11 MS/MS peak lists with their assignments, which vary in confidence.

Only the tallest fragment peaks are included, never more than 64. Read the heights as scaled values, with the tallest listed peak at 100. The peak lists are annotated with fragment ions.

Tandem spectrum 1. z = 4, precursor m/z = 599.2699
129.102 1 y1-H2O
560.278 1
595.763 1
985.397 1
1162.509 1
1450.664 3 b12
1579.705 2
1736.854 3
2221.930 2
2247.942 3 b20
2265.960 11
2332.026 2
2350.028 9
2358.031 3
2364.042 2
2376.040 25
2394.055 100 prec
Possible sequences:
* RHAEQERDELADEITNSASGK with a calcium ion in place of two protons (+37.947 Da) (unlocalised) | speculative

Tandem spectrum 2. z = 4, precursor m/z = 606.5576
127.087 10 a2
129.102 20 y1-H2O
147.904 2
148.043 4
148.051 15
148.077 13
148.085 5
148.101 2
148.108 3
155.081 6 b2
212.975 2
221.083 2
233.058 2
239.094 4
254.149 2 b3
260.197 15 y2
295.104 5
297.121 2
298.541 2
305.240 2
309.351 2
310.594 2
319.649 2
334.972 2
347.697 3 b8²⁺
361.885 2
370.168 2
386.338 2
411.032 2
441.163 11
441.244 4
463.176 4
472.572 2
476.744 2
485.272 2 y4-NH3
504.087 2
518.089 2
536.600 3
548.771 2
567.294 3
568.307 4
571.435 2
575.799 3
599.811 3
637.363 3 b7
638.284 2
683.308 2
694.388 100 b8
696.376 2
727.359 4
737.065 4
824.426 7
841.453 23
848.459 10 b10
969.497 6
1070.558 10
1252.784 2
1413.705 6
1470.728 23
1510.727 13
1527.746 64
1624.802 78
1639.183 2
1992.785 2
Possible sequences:
* GPVKPTGGPGGGGTQTQQQM(cam)NQLK | speculative

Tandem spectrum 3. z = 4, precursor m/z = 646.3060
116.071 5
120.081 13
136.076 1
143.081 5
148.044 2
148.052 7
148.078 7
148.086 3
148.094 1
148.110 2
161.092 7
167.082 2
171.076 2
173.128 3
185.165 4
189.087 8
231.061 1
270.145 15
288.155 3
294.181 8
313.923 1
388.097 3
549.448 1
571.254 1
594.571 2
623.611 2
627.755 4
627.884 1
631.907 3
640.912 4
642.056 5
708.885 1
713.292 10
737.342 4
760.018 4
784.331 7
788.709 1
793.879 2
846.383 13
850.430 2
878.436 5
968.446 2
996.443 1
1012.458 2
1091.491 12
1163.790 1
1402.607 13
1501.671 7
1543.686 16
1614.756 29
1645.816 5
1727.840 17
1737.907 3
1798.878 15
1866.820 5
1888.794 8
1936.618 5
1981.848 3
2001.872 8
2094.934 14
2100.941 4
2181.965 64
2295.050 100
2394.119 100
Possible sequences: none found

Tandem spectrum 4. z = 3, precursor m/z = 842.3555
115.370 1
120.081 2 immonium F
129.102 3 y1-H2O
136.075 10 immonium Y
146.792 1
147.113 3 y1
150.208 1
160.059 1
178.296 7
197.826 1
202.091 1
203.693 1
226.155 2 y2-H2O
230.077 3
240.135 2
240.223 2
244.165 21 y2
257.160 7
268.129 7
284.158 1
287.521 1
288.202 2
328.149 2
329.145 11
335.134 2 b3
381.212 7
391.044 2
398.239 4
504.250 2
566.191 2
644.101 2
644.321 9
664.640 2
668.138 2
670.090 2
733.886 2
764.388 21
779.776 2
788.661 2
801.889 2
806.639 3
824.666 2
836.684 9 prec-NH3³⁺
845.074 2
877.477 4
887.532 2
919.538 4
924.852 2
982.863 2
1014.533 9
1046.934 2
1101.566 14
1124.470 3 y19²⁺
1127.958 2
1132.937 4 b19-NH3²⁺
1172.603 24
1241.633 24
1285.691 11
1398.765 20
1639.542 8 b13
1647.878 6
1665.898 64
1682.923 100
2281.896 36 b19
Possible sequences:
* YNGVFQEC(cam)C(cam)QAEDKGAC(cam)LLPK plus a calcium ion in place of two protons (+37.947 Da), site not determined | speculative

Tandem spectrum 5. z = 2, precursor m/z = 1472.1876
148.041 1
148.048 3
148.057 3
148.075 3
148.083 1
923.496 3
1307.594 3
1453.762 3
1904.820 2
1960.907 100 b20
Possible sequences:
* SNRPQEAGAAPGPTGTDSHEVDHLEGGAGK picked at isotope +1 | tentative

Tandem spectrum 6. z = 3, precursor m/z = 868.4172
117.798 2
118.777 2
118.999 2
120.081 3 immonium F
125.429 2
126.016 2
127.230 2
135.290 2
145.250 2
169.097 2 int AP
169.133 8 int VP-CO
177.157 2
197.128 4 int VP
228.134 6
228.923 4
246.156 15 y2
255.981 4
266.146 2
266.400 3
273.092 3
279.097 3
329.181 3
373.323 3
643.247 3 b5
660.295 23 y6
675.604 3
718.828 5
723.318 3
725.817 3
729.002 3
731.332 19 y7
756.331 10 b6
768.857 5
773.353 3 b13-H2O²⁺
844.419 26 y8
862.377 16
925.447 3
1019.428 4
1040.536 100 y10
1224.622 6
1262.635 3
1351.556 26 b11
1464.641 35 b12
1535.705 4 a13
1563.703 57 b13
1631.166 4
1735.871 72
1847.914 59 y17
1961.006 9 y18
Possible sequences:
* FNDEHIPESPYLVPVIAPSDDAR with a sodium ion in place of a proton (+21.982 Da); the site is not settled | tentative

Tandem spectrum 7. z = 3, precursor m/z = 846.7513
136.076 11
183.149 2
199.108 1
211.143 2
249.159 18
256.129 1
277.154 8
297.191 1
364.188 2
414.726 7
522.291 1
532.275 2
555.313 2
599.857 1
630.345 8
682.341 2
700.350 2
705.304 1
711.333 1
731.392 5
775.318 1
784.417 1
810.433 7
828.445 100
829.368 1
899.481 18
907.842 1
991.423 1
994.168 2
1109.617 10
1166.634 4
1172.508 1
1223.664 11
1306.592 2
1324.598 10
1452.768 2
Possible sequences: no peptide assigned

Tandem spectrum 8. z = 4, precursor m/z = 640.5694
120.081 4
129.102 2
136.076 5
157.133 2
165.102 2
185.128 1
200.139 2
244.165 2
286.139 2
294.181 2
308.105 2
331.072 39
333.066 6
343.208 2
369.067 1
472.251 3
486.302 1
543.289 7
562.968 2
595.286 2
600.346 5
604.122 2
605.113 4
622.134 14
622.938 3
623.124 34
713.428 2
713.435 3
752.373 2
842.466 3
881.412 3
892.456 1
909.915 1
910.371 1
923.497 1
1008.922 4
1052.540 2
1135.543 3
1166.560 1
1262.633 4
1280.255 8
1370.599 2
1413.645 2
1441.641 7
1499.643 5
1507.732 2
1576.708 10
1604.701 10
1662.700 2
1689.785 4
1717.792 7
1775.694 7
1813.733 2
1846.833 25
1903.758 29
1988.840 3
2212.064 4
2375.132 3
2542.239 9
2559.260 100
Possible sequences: no confident match

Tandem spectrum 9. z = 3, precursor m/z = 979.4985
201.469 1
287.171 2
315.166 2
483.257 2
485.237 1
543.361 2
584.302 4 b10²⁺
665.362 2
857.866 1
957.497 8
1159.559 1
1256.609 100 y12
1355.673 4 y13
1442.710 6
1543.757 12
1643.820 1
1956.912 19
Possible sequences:
* ILHAYNPSRDSEVVVNSVFAAAGHFHV | tentative

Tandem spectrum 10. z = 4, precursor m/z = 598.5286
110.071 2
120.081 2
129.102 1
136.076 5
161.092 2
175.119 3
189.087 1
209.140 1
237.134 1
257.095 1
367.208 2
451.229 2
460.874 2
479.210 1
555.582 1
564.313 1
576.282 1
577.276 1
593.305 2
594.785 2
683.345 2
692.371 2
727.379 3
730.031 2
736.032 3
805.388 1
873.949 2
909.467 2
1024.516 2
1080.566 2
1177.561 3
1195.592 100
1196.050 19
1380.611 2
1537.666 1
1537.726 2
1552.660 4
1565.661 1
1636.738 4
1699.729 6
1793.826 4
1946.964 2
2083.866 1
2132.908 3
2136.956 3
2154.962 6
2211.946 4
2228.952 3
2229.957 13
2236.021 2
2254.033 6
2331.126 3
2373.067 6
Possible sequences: no confident match

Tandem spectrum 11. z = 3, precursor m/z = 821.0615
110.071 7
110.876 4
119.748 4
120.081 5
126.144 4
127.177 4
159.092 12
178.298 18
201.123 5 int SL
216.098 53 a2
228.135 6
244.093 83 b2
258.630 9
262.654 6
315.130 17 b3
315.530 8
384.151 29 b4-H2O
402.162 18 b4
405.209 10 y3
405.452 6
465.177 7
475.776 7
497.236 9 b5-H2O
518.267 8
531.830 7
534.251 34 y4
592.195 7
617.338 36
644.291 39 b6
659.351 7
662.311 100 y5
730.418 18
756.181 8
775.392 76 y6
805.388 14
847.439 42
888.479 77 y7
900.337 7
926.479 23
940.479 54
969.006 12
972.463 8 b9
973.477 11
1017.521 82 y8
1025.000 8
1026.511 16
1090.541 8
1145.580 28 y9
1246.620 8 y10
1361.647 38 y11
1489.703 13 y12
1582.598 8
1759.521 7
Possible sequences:
* (cam)-DAASLESQLQDTQELLQEETR | tentative
* D(cam)AASLESQLQDTQELLQEETR | speculative

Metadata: The sample derives from Homo sapiens. The protease used was trypsin. What were the spectra measured on? Orbitrap Fusion Lumos. Fragment m/z values are singly charged equivalents where a charge could be assigned, and as recorded otherwise.